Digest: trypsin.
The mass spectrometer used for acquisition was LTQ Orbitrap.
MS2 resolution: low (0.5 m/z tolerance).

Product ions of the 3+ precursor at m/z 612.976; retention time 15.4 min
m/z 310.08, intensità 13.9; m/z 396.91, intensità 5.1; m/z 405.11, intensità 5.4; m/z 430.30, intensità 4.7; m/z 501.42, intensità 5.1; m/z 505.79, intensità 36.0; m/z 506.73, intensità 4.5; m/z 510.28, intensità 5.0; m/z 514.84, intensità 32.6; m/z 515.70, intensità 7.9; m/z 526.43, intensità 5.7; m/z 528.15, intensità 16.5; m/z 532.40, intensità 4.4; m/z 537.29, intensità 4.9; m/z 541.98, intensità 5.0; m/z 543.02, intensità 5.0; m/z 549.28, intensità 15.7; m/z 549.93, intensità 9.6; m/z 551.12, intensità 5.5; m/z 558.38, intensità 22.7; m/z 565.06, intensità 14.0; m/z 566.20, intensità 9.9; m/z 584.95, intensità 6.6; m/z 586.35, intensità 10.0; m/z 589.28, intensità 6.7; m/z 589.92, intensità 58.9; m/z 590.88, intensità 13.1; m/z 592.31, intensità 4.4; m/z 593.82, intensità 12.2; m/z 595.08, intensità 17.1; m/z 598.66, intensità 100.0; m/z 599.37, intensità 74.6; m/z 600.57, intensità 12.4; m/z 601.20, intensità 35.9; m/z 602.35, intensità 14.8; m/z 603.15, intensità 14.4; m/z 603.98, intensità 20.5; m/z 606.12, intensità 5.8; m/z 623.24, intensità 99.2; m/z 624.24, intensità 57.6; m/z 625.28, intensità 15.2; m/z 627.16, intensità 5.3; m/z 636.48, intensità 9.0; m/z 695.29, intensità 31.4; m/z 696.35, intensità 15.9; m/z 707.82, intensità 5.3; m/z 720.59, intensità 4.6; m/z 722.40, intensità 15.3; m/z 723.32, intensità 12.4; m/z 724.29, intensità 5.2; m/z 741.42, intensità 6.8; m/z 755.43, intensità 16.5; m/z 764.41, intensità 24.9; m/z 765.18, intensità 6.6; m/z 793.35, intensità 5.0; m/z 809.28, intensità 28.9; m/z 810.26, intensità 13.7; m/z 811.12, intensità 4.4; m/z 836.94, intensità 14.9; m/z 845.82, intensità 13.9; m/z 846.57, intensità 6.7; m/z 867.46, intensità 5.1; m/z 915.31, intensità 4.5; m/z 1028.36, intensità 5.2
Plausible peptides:
#1 LEHFTEGTLSVGNAAYK (0.90)
PTMs: none; Molecular formula: C82H125N21O27; Intensity explained: 44%; Backbone bonds with an ion: 7 of 16; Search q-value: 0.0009; Observed mass: 1835.906 Da; Order not fixed by the main ion series: L1-T8, N13-A15
What each peak is:
y(2) +YK: 310.08
y(6): 623.24
y(7) +V: 722.40
y(8) +S: 809.28
y(8) 2+: 405.11
b(8): 915.31
b(9) +L: 1028.36
b(9) 2+: 514.84
b(10) 2+ +S: 558.38
b(12) 2+ +VG: 636.48
b(15) 2+ +NAA: 764.41
b(16) 2+ +Y: 845.82
b(9)-H2O 2+: 505.79
b(11)-H2O 2+: 598.66
b(15)-H2O 2+: 755.43
b(16)-H2O 2+: 836.94
b(10)-H2O 2+ or y(5)-NH3: 549.28
y(8) 13C: 810.26